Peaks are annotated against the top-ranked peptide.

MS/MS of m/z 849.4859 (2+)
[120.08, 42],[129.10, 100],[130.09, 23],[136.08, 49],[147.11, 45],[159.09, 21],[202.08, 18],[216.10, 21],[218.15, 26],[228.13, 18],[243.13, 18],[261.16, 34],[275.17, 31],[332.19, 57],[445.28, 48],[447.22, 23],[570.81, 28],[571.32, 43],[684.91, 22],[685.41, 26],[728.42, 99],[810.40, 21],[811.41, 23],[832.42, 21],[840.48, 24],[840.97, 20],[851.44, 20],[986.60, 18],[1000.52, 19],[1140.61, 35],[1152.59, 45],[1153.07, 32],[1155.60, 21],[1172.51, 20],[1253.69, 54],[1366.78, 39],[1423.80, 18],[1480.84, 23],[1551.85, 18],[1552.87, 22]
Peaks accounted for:
147.11 y1 +K
218.15 y2 +A
275.17 y3 +G
332.19 y4 +G
445.28 y5 +L
986.60 y10
684.91 y13²⁺ +PER
728.42 y14²⁺ +S
243.13 b2 +LE
1140.61 b10
570.81 b10²⁺
1253.69 b11 +I
1366.78 b12 +L
1423.80 b13 +G
1480.84 b14 +G
1551.85 b15 +A
129.10 y1-H2O
130.09 y1-NH3
840.48 p-H2O²⁺
840.97 p-NH3²⁺
228.13 LGG internal
261.16 FL internal
120.08 imm. F
685.41 y13²⁺+i
Rank 1: LESPERPFLAILGGAK (confidence 99%)
Modifications: none; Chemical formula: C78H128N20O22; Theoretical neutral mass: 1696.9512 Da; Mass error: +3.6 ppm; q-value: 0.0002; Protein's organism: Mus musculus

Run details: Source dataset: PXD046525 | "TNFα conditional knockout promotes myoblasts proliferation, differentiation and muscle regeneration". Sample organism: Mus musculus. Recorded for this sample: material: primary myoblasts; genotype: floxed control (Tnf flox); time: 2 days differentiation; extract: cytoplasmic protein fraction. Protease for the digest: trypsin. Instrument used: Orbitrap Exploris 480. Fragmentation used: HCD.